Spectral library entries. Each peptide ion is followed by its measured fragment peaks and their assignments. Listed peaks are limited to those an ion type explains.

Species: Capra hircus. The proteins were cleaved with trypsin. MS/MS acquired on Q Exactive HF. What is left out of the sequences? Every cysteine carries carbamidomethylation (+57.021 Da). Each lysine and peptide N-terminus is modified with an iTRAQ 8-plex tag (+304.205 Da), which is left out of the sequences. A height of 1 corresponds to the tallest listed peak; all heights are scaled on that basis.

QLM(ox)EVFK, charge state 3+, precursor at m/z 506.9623
101.071 | 0.07 imm(Q)
102.055 | 0.18 imm(E)
104.053 | 0.06 imm(M)
305.210 | 0.24 tag ion
405.272 | 0.10 a1
433.267 | 1.00 b1
451.315 | 0.56 y1
518.354 | 0.09 a2
546.352 | 0.60 b2
598.383 | 0.41 y2
629.386 | 0.08 b3-CH4SO
693.387 | 0.16 b3
758.433 | 0.29 b4-CH4SO
822.429 | 0.14 b4
Probability correct: 99%

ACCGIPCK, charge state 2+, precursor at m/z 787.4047
133.043 | 0.06 imm(C(cam))
305.208 | 0.18 tag ion
348.249 | 0.08 a1
376.245 | 0.59 b1
451.314 | 0.29 y1
508.283 | 0.12 a2
536.275 | 0.18 b2
611.342 | 0.09 y2
668.310 | 0.14 a3
696.305 | 0.19 b3
708.397 | 1.00 y3
725.331 | 0.11 a4
753.328 | 0.98 b4
838.417 | 0.70 a5
866.411 | 0.59 b5
878.501 | 0.04 y5
1198.565 | 0.04 y7
Probability correct: 99%

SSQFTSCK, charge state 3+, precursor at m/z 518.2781
101.071 | 0.28 imm(Q)
133.043 | 0.23 imm(C(cam))
305.208 | 0.21 tag ion
306.175 | 0.16 y2^2+
392.241 | 0.47 b1
451.316 | 0.67 y1
461.262 | 0.43 b2-H2O
479.273 | 0.38 b2
579.338 | 0.24 a3
589.318 | 0.35 b3-H2O
607.331 | 1.00 b3
611.344 | 0.32 y2
698.378 | 0.30 y3
726.401 | 0.16 a4
754.401 | 0.20 b4
799.425 | 0.12 y4
Probability correct: 99%

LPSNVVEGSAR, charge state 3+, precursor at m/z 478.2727
102.055 | 0.04 imm(E)
112.087 | 0.04 imm(R-NH3)
131.082 | 0.03 int SA-CO
157.096 | 0.06 int PS-CO
158.093 | 0.12 y1-NH3
159.076 | 0.03 int SA
167.082 | 0.06 int PS-H2O
175.119 | 0.21 y1
185.092 | 0.05 int PS
186.124 | 0.06 int NV-CO
202.083 | 0.02 int SN
214.119 | 0.02 int NV
229.130 | 0.07 y2-NH3
246.157 | 0.03 y2
256.094 | 0.03 int EGS-H2O
274.103 | 0.03 int EGS
281.125 | 0.11 int PSN-H2O
286.142 | 0.02 int VEG
299.135 | 0.12 int PSN
316.162 | 0.02 y3-NH3
333.190 | 0.02 y3
372.201 | 0.02 y4-H2O
373.183 | 0.06 y4-NH3
390.210 | 0.34 y4
390.298 | 0.12 a1
398.205 | 0.02 int PSNV
418.293 | 1.00 b1
501.241 | 0.09 y5-H2O
502.226 | 0.04 y5-NH3
519.252 | 0.45 y5
584.368 | 0.10 b3-H2O
602.380 | 0.05 b3
618.320 | 0.36 y6
698.411 | 0.03 b4-H2O
716.421 | 0.23 b4
815.498 | 0.04 b5
831.432 | 0.03 y8
918.475 | 0.04 y9
Probability correct: 99%